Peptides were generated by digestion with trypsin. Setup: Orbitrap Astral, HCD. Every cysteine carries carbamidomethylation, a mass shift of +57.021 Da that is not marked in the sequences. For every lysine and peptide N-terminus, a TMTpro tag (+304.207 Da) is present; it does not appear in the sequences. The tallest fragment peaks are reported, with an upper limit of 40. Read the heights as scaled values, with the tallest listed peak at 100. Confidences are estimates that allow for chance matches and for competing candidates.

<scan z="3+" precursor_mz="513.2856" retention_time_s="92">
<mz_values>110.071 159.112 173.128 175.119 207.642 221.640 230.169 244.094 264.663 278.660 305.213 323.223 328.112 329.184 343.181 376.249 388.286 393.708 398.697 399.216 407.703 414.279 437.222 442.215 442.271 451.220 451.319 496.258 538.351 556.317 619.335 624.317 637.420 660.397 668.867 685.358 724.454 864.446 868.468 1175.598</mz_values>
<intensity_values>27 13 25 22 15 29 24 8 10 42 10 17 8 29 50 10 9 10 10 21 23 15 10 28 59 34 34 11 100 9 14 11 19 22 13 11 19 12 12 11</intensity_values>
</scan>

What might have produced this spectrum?
HNEESVSK - 99%

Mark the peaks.
imm(H) 110.071, b_1(2+) 221.640, internal-NE 244.094, b_2(2+) 278.660, intact tag 305.213, b_3(2+) 343.181, b_4-H2O(2+) 398.697, b_4(2+) 407.703, a_1 414.279, b_5-H2O(2+) 442.215, b_1 442.271, b_5(2+) 451.220, y_1 451.319, y_2 538.351, b_2 556.317, y_3 637.420, b_3 685.358, y_4 724.454